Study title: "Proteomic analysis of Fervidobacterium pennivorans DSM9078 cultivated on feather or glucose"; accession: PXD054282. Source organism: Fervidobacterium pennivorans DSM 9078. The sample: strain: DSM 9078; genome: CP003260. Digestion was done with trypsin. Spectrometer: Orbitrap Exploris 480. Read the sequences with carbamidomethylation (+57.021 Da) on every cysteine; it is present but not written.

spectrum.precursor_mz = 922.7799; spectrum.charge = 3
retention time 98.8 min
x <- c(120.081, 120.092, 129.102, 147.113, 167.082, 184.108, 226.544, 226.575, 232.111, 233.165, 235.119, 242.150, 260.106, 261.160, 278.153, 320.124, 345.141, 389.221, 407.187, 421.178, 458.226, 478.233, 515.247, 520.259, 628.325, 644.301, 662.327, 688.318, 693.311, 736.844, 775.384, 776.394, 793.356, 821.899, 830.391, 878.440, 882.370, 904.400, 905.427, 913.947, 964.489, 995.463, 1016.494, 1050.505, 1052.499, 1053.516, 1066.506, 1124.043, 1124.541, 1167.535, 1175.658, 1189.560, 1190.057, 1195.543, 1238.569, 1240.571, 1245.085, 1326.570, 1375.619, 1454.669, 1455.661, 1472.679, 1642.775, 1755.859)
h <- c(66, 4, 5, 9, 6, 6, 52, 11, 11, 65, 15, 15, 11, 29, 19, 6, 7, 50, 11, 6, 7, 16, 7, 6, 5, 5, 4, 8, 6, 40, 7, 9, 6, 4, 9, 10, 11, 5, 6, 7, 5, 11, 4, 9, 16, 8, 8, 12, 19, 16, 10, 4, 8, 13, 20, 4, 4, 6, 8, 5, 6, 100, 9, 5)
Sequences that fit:
  FLQMFGDTALGIPHADFENALAEMK (99%)
Mods: none
Precursor error: -0.5 ppm
Share of listed intensity explained: 74%
Backbone bonds with an ion: 18 of 24
Species: Fervidobacterium pennivorans
Measured neutral mass: 2765.318 Da
Stretches of unproven order: F1-L2, G6-D7, G11-I12, N19-L21, A22-E23
Assignments:
y_1 +K 147.113
y_2 +M 278.153
y_4 +AE 478.233
y_7 +NAL 776.394
y_8 +E 905.427
y_9 +F 1052.499
y_10 +D 1167.535
y_11 +A 1238.569
y_12 +H 1375.619
y_12^2 688.318
y_13 +P 1472.679
y_13^2 736.844
y_15 +GI 1642.775
y_15^2 821.899
y_16 +L 1755.859
y_16^2 878.440
y_17^2 +A 913.947
y_18^2 +T 964.489
y_20^2 +GD 1050.505
y_21^2 +F 1124.043
y_22^2 +M 1189.560
b_2 +FL 261.160
b_3 +Q 389.221
b_4 +M 520.259
b_10 1124.541
b_23^2 1245.085
y_1-H2O 129.102
y_13-H2O 1454.669
y_13-NH3 1455.661
a_2 233.165
int QM-CO 232.111
int PH 235.119
int LQ 242.150
int QM 260.106
int FGD 320.124
int GDTA 345.141
immonium F 120.081
y_22^2+i 1190.057